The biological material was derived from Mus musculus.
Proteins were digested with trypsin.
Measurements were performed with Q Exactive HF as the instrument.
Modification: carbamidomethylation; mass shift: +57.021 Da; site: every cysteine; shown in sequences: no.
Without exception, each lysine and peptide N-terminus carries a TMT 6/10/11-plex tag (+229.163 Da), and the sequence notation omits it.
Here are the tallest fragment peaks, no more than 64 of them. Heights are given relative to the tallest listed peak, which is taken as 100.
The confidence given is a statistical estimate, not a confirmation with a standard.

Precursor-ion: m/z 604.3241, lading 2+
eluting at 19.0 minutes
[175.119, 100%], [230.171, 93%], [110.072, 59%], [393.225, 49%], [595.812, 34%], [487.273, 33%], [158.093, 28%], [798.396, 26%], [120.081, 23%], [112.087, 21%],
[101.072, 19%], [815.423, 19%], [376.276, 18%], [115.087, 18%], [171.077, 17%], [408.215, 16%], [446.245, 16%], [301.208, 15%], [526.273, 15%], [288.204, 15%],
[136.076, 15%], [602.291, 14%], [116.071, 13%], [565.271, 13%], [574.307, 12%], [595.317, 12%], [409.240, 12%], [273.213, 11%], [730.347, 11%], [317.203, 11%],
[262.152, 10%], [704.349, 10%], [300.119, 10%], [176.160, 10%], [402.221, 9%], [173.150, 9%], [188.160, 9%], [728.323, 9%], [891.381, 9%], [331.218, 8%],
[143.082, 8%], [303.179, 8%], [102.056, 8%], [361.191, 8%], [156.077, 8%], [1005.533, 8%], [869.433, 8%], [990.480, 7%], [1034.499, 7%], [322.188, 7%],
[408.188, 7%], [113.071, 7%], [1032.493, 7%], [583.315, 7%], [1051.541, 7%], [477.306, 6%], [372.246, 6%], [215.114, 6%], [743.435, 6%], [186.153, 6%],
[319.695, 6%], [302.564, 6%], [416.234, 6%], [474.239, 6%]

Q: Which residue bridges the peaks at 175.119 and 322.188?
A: The gap comes to 147.069. The residue that fits is phenylalanine (F), residue mass 147.068.

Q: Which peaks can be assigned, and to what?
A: y1+ +R at 175.119; y2+ +F at 322.188; y3+ +A at 393.225; y5+ +GD at 565.271; y6++ +R at 361.191; b1+ +A at 301.208; b2+ +A at 372.246; b3+ +D at 487.273; b6+ +RGD at 815.423; b6++ at 408.215; y1-NH3+ at 158.093; y6-NH3+ at 704.349; b6-NH3+ at 798.396; b7-NH3+ at 869.433; a1+ at 273.213; precursor-H2O++ at 595.317; precursor-NH3++ at 595.812; Imm-R-NH3 at 112.087; Imm-F at 120.081; intact tag at 230.171

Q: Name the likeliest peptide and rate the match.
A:
1) AADRGDAFR [99%]

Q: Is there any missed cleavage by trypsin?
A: No cut occurred after R4, so the count is 1.